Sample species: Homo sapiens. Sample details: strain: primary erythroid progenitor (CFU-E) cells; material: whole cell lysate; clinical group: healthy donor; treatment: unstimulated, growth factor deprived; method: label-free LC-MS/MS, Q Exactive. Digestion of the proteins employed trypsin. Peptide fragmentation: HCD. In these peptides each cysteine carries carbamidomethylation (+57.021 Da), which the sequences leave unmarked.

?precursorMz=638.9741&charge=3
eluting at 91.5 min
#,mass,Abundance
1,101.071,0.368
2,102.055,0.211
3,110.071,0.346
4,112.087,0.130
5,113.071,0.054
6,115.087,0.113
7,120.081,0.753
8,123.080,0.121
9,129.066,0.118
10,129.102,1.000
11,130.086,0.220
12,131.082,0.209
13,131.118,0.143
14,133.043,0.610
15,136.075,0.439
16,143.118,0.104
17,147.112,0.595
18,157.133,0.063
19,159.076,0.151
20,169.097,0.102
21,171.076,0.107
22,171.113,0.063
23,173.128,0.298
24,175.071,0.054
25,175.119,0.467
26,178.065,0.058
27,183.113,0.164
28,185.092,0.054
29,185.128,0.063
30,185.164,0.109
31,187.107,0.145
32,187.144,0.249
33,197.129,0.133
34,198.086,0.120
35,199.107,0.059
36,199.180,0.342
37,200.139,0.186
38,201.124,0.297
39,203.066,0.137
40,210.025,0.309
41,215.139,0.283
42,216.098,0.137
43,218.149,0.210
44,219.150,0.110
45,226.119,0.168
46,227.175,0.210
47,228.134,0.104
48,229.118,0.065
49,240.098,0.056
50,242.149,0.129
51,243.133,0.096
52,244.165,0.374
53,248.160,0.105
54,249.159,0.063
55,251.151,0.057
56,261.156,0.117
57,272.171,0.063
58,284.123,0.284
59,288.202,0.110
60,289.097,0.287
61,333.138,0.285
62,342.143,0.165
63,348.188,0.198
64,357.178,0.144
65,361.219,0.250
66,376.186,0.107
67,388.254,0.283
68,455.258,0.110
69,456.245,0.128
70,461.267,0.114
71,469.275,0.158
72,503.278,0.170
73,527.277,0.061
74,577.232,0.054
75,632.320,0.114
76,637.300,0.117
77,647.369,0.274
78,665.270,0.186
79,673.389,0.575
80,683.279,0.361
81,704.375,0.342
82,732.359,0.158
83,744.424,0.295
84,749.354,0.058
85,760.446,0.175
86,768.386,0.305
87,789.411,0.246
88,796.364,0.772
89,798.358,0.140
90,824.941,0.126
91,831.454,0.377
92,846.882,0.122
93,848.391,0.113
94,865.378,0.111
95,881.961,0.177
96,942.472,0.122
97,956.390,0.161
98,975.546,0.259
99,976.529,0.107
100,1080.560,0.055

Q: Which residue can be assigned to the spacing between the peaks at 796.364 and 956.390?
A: Difference 160.026, in line with cysteine (C) with carbamidomethylation (residue mass 160.031).

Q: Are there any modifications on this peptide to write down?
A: The answer is yes: oxidation on M3.

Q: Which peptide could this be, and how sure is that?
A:
#1 RDM(ox)YTICQSAGLDGLAK (confidence 99%)

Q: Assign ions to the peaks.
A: 147.112 -> y(1), 218.149 -> y(2), 388.254 -> y(4), 503.278 -> y(5), 673.389 -> y(7), 744.424 -> y(8), 831.454 -> y(9), 683.279 -> b(5), 342.143 -> b(5)^2+, 796.364 -> b(6), 956.390 -> b(7), 129.102 -> y(1)-H2O, 130.086 -> y(1)-NH3, 200.139 -> y(2)-H2O, 201.124 -> y(2)-NH3, 665.270 -> b(5)-H2O, 333.138 -> b(5)-H2O^2+, 198.086 -> internal-SAG-H2O, 216.098 -> internal-SAG, 242.149 -> internal-AGL, 357.178 -> internal-AGLD, 101.071 -> Imm-Q, 112.087 -> Imm-R-NH3, 133.043 -> Imm-C(cam), 136.075 -> Imm-Y

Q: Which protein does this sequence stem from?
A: Transcription elongation factor SPT6 (SUPT6H, Q7KZ85), residues 521 to 537.

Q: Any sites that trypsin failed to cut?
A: 1 left uncut: after R1.

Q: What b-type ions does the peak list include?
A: b5, b6 and b7.

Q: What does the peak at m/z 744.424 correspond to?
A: For m/z 744.424, the assignment is y(8): the last 8 residues (AGLDGLAK), charge 1+.